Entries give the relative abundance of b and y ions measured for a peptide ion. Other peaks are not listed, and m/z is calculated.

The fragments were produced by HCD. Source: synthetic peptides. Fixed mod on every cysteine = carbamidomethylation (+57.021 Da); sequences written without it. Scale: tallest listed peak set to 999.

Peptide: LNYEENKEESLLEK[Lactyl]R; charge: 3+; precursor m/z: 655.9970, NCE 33
(175.119,248) y(1)
(228.134,651) b(2)
(309.184,64) y(4)(2+)
(365.727,19) y(5)(2+)
(375.235,483) y(2)
(391.198,78) b(3)
(504.278,713) y(3)
(520.240,22) b(4)
(602.333,84) y(9)(2+)
(617.362,999) y(4)
(649.283,22) b(5)
(659.354,128) y(10)(2+)
(723.875,130) y(11)(2+)
(730.446,309) y(5)
(763.326,20) b(6)
(788.397,234) y(12)(2+)
(817.478,635) y(6)
(869.928,551) y(13)(2+)
(891.421,15) b(7)
(926.950,326) y(14)(2+)
(946.520,514) y(7)
(1020.463,34) b(8)
(1075.563,576) y(8)
(1149.506,23) b(9)
(1203.658,126) y(9)
(1236.538,64) b(10)
(1317.701,87) y(10)
(1349.622,31) b(11)
(1446.743,71) y(11)
(1575.786,29) y(12)

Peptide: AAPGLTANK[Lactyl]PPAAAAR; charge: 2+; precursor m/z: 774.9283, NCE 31
(143.081,84) b(2)
(175.119,678) y(1)
(240.134,999) b(3)
(246.156,309) y(2)
(297.156,20) b(4)
(317.193,105) y(3)
(388.230,283) y(4)
(410.240,25) b(5)
(427.248,92) y(8)(2+)
(448.745,20) b(9)(2+)
(459.267,298) y(5)
(484.270,430) y(9)(2+)
(511.287,65) b(6)
(556.320,82) y(6)
(581.317,136) b(12)(2+)
(582.325,33) b(7)
(652.354,18) b(14)(2+)
(653.373,12) y(7)
(739.410,20) y(15)(2+)
(853.489,60) y(8)
(1038.569,11) y(10)
(1090.589,95) b(11)
(1161.626,147) b(12)
(1232.663,85) b(13)

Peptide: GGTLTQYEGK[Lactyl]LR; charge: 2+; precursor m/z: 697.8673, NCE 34
(115.050,6) b(2)
(175.119,200) y(1)
(216.098,322) b(3)
(288.203,90) y(2)
(329.182,42) b(4)
(430.230,51) b(5)
(483.256,15) y(7)(2+)
(488.319,31) y(3)
(533.780,6) y(8)(2+)
(545.341,397) y(4)
(558.288,9) b(6)
(590.322,33) y(9)(2+)
(674.383,431) y(5)
(721.352,8) b(7)
(837.446,891) y(6)
(965.505,591) y(7)
(1066.553,999) y(8)
(1179.637,79) y(9)

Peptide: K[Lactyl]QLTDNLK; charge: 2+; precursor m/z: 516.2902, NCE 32
(147.113,820) y(1)
(260.197,143) y(2)
(272.160,453) b(4)(2+)
(329.182,652) b(2)
(352.203,163) y(6)(2+)
(374.240,160) y(3)
(442.266,197) b(3)
(489.267,129) y(4)
(543.314,117) b(4)
(590.314,793) y(5)
(658.341,131) b(5)
(703.398,999) y(6)
(772.384,86) b(6)
(831.457,357) y(7)
(885.468,5) b(7)

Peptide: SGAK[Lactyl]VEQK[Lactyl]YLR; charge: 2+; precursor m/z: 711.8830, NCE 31
(145.061,76) b(2)
(175.119,999) y(1)
(216.098,120) b(3)
(258.145,157) b(5)(2+)
(288.203,101) y(2)
(416.214,406) b(4)
(451.266,134) y(3)
(515.282,85) b(5)
(568.285,105) b(9)(2+)
(604.338,65) y(8)(2+)
(639.856,24) y(9)(2+)
(651.382,77) y(4)
(779.441,71) y(5)
(908.484,493) y(6)
(972.500,6) b(8)
(1007.552,499) y(7)
(1135.563,19) b(9)
(1207.668,91) y(8)
(1278.705,6) y(9)

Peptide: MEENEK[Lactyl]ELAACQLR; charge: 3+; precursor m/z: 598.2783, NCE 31
(175.119,999) y(1)
(208.634,14) y(3)(2+)
(261.090,288) b(2)
(288.203,180) y(2)
(390.133,69) b(3)
(416.262,240) y(3)
(417.171,253) b(6)(2+)
(480.750,67) y(8)(2+)
(504.176,55) b(4)
(633.218,179) b(5)
(645.330,11) y(10)(2+)
(718.366,99) y(6)
(833.335,207) b(6)
(962.377,240) b(7)
(1075.461,12) b(8)